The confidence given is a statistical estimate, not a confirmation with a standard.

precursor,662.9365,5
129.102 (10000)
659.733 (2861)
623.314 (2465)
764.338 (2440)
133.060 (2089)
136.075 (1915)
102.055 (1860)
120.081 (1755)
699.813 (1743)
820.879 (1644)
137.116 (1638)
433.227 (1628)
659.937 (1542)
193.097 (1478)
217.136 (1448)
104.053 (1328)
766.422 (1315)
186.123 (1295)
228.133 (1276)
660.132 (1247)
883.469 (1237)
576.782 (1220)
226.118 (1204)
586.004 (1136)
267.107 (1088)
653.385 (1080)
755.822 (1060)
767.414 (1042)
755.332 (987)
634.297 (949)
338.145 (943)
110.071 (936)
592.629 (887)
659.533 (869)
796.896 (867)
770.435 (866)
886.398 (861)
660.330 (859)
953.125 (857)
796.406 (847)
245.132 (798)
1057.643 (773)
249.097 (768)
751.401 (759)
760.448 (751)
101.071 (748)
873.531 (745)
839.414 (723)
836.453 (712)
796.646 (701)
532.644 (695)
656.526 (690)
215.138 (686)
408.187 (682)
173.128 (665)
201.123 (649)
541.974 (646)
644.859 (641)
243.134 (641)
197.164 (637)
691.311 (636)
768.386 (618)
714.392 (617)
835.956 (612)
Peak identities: 133.060 is y1 +N, 408.187 is y4 +FGA, 623.314 is y6 +SK, 751.401 is y7 +K, 433.227 is y8^2 +N, 576.782 is y11^2 +GTE, 634.297 is y12^2 +D, 699.813 is y13^2 +M, 764.338 is y14^2 +E, 820.879 is y15^2 +I, 886.398 is y16^2 +M, 770.435 is b13^2, 835.956 is b14^2 +M, 691.311 is y13-17^2, 755.332 is y14-18^2, 755.822 is y14-17^2, 796.406 is b7-17, 659.533 is prec-17^5, 101.071 is imm. Q, 102.055 is imm. E, 104.053 is imm. M, 120.081 is imm. F, 659.733 is prec-17^5+i, 659.937 is prec-17^5+2i, 660.132 is prec-17^5+3i, 836.453 is b14^2+i
Possible peptides: {"KLNVTEQEKIDKLMIEMDGTENKSKFGAN": "90%"}
Elemental formula: C141H236N38O49S2; Precursor mass error: -3.7 ppm; Protein match: Alpha-enolase (ENO1, P06733); Location: 81-109; Protein's organism: Homo sapiens; Measured neutral mass: 3309.646 Da; Residues the ladder does not order: K1-L13, G19-E21, S24-K25, F26-A28

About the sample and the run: In terms of species, the sample is from Homo sapiens. Recorded for this sample: material: cell lysate; method: SILAC, Q Exactive; silac pair: MCF-10A vs MCF-7. The fragments were produced by HCD.